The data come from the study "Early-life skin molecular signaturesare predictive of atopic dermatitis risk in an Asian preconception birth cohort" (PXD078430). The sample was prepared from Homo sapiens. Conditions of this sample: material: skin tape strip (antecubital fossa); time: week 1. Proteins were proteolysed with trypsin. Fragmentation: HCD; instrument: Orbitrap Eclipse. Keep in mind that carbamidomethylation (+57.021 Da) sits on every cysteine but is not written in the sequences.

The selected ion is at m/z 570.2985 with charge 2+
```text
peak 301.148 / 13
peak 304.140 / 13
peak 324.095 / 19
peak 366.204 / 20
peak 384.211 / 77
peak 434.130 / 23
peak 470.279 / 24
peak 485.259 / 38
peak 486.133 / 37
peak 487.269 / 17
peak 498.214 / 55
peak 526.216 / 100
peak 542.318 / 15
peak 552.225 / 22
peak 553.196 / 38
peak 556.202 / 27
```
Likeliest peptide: no reliable match
Precursor neutral mass: 1138.582 Da